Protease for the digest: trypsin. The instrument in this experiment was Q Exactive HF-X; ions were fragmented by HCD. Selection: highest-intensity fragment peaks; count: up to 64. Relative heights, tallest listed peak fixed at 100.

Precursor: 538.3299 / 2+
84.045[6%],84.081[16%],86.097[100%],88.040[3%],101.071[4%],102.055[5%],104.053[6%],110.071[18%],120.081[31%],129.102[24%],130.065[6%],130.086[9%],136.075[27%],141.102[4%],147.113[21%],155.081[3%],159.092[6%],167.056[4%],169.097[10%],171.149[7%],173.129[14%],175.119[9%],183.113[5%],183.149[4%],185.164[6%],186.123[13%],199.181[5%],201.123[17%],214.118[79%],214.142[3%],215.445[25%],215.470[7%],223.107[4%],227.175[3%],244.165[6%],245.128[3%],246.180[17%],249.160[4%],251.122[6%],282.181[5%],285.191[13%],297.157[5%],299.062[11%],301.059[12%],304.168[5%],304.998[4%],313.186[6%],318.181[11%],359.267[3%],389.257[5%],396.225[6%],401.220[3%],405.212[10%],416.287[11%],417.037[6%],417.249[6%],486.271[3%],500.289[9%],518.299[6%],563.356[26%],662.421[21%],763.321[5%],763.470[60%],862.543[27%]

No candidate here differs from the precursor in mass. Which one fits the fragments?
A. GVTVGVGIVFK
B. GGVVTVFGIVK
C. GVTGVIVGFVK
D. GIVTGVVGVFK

B, which is GGVVTVFGIVK. How many b and y ions does each candidate match? 4 for A, 11 for B, 3 for C and 1 for D.

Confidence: 99%
Marked peaks:
* 84.081 = imm K-NH3
* 86.097 = imm L/I
* 120.081 = imm F
* 129.102 = y1-H2O
* 130.086 = y1-NH3
* 147.113 = y1
* 173.129 = VT-CO internal
* 183.113 = VT-H2O internal
* 186.123 = a3
* 201.123 = VT internal
* 214.118 = b3
* 246.180 = y2
* 282.181 = y5 2+
* 285.191 = a4
* 304.168 = VFG internal
* 313.186 = b4
* 318.181 = FGI internal
* 359.267 = y3
* 396.225 = b5-H2O
* 405.212 = TVFG internal
* 416.287 = y4
* 417.249 = VFGI internal
* 563.356 = y5
* 662.421 = y6
* 763.470 = y7
* 862.543 = y8